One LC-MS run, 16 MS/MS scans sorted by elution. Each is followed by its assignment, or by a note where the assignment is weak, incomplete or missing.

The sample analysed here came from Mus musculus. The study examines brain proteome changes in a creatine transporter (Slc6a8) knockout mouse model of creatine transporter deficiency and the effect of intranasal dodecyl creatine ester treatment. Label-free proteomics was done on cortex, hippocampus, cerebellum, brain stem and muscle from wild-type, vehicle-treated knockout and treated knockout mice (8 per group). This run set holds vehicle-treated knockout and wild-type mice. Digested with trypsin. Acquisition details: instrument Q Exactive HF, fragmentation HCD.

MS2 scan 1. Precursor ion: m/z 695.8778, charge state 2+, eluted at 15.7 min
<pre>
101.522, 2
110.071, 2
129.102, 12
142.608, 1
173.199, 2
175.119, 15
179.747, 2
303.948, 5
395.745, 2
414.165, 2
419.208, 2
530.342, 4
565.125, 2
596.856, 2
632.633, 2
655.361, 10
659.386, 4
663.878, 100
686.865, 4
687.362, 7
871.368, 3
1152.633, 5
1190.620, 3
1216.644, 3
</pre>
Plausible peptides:
1) KANKSSDLVSANR isolated at M+1 (0.80)
2) RM[Oxidation]SLVEEGAVKR (0.10)
Measured neutral mass: 1389.741 Da (M+1 peak)
Explained peaks for the first candidate: y(1) 175.119, y(6) 659.386, precursor-NH3^2+ 686.865, precursor-NH3^2+ isotope 687.362, y(11) 1190.620

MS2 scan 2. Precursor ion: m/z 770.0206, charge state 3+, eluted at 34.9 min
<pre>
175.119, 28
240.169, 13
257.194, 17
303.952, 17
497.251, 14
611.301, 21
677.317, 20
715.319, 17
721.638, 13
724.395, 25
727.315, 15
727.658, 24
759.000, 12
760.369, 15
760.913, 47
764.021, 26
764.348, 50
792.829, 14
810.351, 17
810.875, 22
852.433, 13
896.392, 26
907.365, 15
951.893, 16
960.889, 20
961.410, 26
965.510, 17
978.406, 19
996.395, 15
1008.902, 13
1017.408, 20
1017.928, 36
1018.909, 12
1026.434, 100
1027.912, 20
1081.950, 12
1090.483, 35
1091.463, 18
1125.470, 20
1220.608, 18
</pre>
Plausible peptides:
1) KKMEGDLNEMEIQLNHANR, carrying a calcium ion in place of two protons (+37.947 Da) at an undetermined site (0.90)
Measured neutral mass: 2307.040 Da
Explained peaks: y(1) 175.119, b(2)-NH3 240.169, b(2) 257.194, y(4) 497.251, y(5) 611.301, y(6) 724.395, y(18)^3+ 727.315, precursor-H2O^3+ 764.021, precursor-NH3^3+ 764.348, b(13)^2+ 792.829, y(13)^2+ 810.351, y(7) 852.433, y(15)^2+ 896.392, y(16)-H2O^2+ 951.893, y(16)^2+ 960.889, y(8) 965.510, y(17)-H2O^2+ 1017.408, y(17)-NH3^2+ 1017.928, y(17)^2+ 1026.434, y(18)-NH3^2+ 1081.950, y(18)^2+ 1090.483

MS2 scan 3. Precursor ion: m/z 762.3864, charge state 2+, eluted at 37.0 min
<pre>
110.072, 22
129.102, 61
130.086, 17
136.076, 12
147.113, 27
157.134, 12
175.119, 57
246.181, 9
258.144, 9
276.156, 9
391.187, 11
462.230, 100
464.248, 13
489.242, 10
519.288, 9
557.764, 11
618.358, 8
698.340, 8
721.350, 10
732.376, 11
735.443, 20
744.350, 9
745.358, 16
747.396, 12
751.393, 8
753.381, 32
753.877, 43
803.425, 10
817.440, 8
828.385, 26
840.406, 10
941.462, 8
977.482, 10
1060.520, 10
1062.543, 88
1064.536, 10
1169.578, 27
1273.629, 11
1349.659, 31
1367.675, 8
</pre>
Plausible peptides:
1) KIAEQELLDASER, carrying a sodium ion in place of a proton (+21.982 Da) at an undetermined site (0.90)
Measured neutral mass: 1522.758 Da
Explained peaks: y(1) 175.119, y(4) 462.230, b(4) 464.248, y(12)^2+ 698.340, b(6) 721.350, precursor-H2O^2+ 753.381, precursor-NH3^2+ 753.877, y(7) 803.425, y(9) 1060.520, b(9) 1062.543, b(12) 1349.659

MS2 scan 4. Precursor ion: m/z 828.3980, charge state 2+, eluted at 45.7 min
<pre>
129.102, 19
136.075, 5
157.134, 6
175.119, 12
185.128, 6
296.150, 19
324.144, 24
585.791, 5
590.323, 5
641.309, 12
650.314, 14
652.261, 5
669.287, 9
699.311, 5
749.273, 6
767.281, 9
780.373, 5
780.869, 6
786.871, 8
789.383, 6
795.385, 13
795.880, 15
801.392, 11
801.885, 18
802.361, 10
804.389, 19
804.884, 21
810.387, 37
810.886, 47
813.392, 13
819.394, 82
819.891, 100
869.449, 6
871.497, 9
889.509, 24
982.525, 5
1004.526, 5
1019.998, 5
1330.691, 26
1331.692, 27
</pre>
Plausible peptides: none found
Measured neutral mass: 1654.781 Da

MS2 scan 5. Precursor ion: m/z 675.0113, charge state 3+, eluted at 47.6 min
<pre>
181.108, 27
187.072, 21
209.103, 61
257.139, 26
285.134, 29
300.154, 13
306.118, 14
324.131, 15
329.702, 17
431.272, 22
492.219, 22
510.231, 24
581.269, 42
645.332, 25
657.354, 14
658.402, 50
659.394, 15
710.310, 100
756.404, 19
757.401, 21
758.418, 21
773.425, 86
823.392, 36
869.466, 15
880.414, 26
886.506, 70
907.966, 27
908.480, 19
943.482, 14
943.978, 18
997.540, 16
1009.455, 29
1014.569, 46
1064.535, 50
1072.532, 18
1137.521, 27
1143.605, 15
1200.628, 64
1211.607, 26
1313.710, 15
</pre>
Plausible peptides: unidentified
Measured neutral mass: 2022.012 Da

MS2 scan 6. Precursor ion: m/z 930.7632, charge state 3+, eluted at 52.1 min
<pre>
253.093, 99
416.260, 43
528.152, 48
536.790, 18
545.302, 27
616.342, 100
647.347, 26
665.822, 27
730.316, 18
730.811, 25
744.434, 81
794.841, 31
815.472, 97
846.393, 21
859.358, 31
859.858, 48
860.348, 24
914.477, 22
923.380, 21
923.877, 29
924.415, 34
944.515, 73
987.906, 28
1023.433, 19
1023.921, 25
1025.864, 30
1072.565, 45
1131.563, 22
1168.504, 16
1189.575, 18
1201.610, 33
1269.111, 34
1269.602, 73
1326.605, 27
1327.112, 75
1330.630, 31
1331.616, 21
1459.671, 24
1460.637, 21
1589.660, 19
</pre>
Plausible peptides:
1) HDC[Carbamidomethyl]DLLREQYEEEQEAKAELQR isolated at M+1 (0.85)
2) HDC[Carbamidomethyl]DLLREQ[Deamidated]YEEEQEAKAELQR (0.05)
Elemental formula: C115H181N35O44S
Calculated monoisotopic mass: 2788.2722 Da
Measured neutral mass: 2789.268 Da (M+1 peak)
Explained peaks for the first candidate: b(2) 253.093, y(3) 416.260, b(4) 528.152, y(9)^2+ 536.790, y(4) 545.302, y(5) 616.342, y(11)^2+ 665.822, b(11)^2+ 730.316, b(11)^2+ isotope 730.811, y(6) 744.434, b(12)^2+ 794.841, y(7) 815.472, b(13)^2+ 859.358, b(13)^2+ isotope 859.858, b(14)^2+ 923.380, b(14)^2+ isotope 923.877, precursor-H2O^3+ 924.415, y(8) 944.515, b(15)^2+ 987.906, b(16)^2+ 1023.433, y(9) 1072.565, y(18)^2+ 1131.563, y(10) 1201.610, y(20)^2+ 1269.111, y(21)^2+ 1326.605, y(21)^2+ isotope 1327.112

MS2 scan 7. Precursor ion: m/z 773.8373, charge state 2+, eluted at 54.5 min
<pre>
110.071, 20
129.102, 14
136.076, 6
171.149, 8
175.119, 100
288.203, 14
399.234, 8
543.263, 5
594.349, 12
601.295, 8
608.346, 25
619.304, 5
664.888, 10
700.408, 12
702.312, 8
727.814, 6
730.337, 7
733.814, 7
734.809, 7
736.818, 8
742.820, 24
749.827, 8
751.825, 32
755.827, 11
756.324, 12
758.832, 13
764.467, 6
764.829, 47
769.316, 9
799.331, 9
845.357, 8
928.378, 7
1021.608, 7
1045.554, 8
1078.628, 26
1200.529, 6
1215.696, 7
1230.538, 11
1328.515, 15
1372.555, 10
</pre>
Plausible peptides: none found
Measured neutral mass: 1545.660 Da

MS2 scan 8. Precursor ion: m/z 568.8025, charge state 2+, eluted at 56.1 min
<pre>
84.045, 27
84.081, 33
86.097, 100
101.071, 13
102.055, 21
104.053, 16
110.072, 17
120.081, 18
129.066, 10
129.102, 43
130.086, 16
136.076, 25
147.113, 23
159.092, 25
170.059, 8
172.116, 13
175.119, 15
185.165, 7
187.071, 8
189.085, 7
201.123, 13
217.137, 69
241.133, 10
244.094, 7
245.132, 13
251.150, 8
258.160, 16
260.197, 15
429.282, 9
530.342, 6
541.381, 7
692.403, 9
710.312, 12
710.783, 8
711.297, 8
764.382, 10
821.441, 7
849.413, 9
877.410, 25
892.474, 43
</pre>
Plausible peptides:
1) MIAEAIPELK, carrying a sodium ion in place of a proton (+21.982 Da) at an undetermined site (0.90)
Organism: Mus musculus
Measured neutral mass: 1135.590 Da
Explained peaks: E-H2O immonium 84.045, K-NH3 immonium 84.081, L/I immonium 86.097, E immonium 102.055, M immonium 104.053, y(1)-H2O 129.102, y(1)-NH3 130.086, y(1) 147.113, a(2) 217.137, b(2) 245.132, y(2) 260.197, y(7) 821.441, a(8) 849.413, b(8) 877.410, y(8) 892.474

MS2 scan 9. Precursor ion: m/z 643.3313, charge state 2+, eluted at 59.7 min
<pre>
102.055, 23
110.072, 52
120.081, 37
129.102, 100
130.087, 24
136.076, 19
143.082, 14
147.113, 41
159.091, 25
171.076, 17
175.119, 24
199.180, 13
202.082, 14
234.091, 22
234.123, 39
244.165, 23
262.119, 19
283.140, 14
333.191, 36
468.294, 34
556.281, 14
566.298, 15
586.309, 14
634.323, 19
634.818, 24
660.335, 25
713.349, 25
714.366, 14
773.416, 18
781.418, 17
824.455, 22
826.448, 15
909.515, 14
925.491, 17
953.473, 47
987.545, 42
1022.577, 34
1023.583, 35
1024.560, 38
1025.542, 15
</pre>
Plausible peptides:
1) NFDKILAEWK + a sodium ion in place of a proton (+21.982 Da) (site open) (0.90)
Measured neutral mass: 1284.648 Da
Explained peaks: F immonium 120.081, y(1)-H2O 129.102, y(1)-NH3 130.087, y(1) 147.113, W immonium 159.091, a(2) 234.123, b(2) 262.119, y(2) 333.191, y(9)^2+ 586.309, precursor-H2O^2+ 634.323, precursor-NH3^2+ 634.818, y(6) 781.418, y(7) 909.515, b(8) 953.473

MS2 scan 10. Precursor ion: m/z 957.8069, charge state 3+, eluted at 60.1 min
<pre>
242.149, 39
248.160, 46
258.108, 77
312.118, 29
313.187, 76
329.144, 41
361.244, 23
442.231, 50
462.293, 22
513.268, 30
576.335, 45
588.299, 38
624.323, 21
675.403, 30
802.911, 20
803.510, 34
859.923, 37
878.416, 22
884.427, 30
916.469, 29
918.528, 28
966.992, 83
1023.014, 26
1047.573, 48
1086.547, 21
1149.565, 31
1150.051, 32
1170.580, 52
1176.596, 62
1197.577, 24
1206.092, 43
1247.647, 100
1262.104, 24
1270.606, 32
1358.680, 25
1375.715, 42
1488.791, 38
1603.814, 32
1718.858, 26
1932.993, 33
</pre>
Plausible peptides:
1) EGGPNPENNSSLANILELC[Carbamidomethyl]RSKNMPK isolated at M+2 (0.55)
2) something else (0.45)
Measured neutral mass: 2870.399 Da (M+2 peak)
Explained peaks: y(19)-NH3^2+ 1086.547, y(11)-NH3 1358.680, y(11) 1375.715, y(12) 1488.791

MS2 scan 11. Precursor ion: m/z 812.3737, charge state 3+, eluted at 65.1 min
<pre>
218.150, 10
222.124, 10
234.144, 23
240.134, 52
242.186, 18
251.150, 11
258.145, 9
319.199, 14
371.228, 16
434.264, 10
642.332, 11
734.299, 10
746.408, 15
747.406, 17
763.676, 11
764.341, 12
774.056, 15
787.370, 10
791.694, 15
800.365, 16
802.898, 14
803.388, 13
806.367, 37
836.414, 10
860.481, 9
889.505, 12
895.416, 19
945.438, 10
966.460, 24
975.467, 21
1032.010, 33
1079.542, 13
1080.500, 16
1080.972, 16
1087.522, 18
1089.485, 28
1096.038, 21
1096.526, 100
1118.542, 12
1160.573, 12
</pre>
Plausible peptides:
1) EKSELKMEIDDLASNMETVSK + a potassium ion in place of a proton (+37.956 Da) (site open) (0.40)
2) something else (0.60)
Measured neutral mass: 2434.099 Da
Explained peaks: y(2) 234.144, b(2)-H2O 240.134, b(2) 258.145, internal ELK 371.228, y(4) 434.264, precursor-H2O^3+ 806.367, y(8) 895.416, y(9) 966.460, y(10) 1079.542, y(19)-H2O^2+ 1080.500, y(19)-NH3^2+ 1080.972, y(19)^2+ 1089.485

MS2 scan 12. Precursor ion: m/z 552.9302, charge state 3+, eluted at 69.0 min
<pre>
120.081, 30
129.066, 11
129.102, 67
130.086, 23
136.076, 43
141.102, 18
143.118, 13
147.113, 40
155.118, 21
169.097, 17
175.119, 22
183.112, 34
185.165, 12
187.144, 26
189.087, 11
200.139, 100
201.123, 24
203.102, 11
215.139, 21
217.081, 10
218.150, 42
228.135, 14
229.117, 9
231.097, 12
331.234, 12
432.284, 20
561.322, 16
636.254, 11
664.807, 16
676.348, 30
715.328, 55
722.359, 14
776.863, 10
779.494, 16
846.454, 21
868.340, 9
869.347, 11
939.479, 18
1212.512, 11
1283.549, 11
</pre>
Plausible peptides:
1) NLTEEMAGLDETIAK with a sodium ion in place of a proton (+21.982 Da); the site is not settled (0.90)
Measured neutral mass: 1655.769 Da
Explained peaks: internal AG 129.066, y(1)-H2O 129.102, y(1)-NH3 130.086, y(1) 147.113, internal LT-CO 187.144, a(2) 200.139, y(2)-NH3 201.123, internal TE-CO 203.102, internal LT 215.139, y(2) 218.150, b(2) 228.135, internal LD 229.117, internal TE 231.097, y(3) 331.234, y(4) 432.284, y(5) 561.322, y(12)^2+ 664.807, y(6) 676.348, y(13)^2+ 715.328, y(8) 846.454, b(8) 868.340

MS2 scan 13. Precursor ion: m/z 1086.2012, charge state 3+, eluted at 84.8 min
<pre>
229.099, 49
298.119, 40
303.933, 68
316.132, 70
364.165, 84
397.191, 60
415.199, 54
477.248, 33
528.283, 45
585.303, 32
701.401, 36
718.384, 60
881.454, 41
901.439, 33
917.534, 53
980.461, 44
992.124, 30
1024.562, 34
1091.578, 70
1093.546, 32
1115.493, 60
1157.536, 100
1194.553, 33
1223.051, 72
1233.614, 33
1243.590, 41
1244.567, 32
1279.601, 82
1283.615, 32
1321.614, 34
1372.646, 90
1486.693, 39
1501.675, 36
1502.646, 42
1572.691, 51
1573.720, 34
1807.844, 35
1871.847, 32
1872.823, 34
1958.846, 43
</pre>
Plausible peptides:
1) LGIPMSVLMGANIASEVAEEKFC[Carbamidomethyl]ETTIGC[Carbamidomethyl]K isolated at M+1 (0.90)
Elemental formula: C139H231N35O46S4
Calculated monoisotopic mass: 3254.5695 Da
Organism: Mus musculus
Measured neutral mass: 3255.582 Da (M+1 peak)
Explained peaks: internal PMS 316.132, y(3) 364.165, internal PMSV 415.199, y(4) 477.248, internal PMSVL 528.283, y(9) 1115.493, y(21)^2+ 1157.536, y(22)^2+ 1223.051, y(10) 1243.590, y(23)^2+ 1279.601, y(11) 1372.646, y(27)^2+ 1486.693, y(12) 1501.675, y(13) 1572.691, y(17) 1958.846

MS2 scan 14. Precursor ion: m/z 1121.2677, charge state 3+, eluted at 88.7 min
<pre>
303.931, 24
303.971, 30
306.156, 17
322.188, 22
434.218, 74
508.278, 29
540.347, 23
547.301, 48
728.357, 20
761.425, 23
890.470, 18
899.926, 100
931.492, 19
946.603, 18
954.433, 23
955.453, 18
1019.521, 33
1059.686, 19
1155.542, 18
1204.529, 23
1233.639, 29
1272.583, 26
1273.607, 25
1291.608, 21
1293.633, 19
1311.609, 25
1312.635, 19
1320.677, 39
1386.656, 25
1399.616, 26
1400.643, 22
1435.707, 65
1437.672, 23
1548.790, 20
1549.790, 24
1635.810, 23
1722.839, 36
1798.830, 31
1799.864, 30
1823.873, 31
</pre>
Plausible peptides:
1) AILKNPPVILYDEATSSLDSITEETILGAMR isolated at M+1 (0.90)
Elemental formula: C148H246N36O50S
Calculated monoisotopic mass: 3359.7534 Da
Organism: Mus musculus
Measured neutral mass: 3360.781 Da (M+1 peak)
Explained peaks: y(2) 306.156, y(6)-NH3^2+ 322.188, y(4) 434.218, b(5) 540.347, y(5) 547.301, y(7) 761.425, y(8) 890.470, b(9) 946.603, y(9) 1019.521, b(10) 1059.686, y(11) 1233.639, y(12) 1320.677, y(13) 1435.707, y(14) 1548.790, y(14) isotope 1549.790, y(15) 1635.810, y(16) 1722.839, y(17) 1823.873

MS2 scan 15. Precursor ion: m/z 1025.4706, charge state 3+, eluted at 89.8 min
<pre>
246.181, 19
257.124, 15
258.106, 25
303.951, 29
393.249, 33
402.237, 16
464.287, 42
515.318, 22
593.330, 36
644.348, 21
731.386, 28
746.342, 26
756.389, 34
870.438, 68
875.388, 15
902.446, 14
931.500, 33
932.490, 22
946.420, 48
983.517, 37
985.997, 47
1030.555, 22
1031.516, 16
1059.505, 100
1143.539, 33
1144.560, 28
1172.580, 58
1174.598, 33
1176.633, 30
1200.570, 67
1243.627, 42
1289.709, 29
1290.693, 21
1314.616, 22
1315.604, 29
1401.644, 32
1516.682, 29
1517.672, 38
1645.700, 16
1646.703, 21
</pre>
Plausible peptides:
1) MKEEEVEALLAGQEDSN[Deamidated]GC[Carbamidomethyl]INYEAFVK (0.40)
2) MKEEEVEALLAGQEDSNGC[Carbamidomethyl]INYEAFVK isolated at M+1 (0.30)
3) MKEEEVEALLAGQ[Deamidated]EDSNGC[Carbamidomethyl]INYEAFVK (0.20)
Organism: Mus musculus
Measured neutral mass: 3073.390 Da
Explained peaks for the first candidate: y(2) 246.181, internal AGQ 257.124, y(3) 393.249, y(4) 464.287, y(5) 593.330, b(6) 746.342, y(6) 756.389, y(7) 870.438, b(7) 875.388, b(8) 946.420, y(8) 983.517, a(9) 1031.516, b(9) 1059.505, y(9) 1143.539, b(10) 1172.580, y(10) 1200.570, b(11) 1243.627, y(11) 1315.604, y(13) 1517.672, y(14) 1646.703

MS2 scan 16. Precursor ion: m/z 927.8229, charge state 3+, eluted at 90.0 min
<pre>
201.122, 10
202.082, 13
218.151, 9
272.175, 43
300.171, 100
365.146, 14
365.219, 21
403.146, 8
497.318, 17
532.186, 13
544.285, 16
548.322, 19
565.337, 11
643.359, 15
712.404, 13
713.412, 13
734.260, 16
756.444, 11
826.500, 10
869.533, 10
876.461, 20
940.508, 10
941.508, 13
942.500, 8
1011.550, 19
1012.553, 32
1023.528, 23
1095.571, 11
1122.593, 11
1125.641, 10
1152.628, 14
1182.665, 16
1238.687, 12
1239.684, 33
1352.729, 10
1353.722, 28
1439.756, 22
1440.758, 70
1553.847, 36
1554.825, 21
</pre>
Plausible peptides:
1) YYTLNGSKIWISNGGLADIFTVFAK isolated at M+3 (0.40)
2) YYTLN[Deamidated]GSKIWISNGGLADIFTVFAK isolated at M+2 (0.40)
3) YYTLNGSKIWISN[Deamidated]GGLADIFTVFAK isolated at M+2 (0.10)
Organism: Mus musculus
Measured neutral mass: 2780.447 Da (M+3 peak)
Explained peaks for the first candidate: y(2)-NH3 201.122, y(2) 218.151, y(3) 365.219, y(5) 565.337, y(6) 712.404, y(6) isotope 713.412, y(8) 940.508, y(8) isotope 941.508, y(9) 1011.550, y(9) isotope 1012.553, b(9)-NH3 1023.528, y(12) 1238.687, y(12) isotope 1239.684, y(13) 1352.729, y(13) isotope 1353.722, y(14) 1439.756, y(14) isotope 1440.758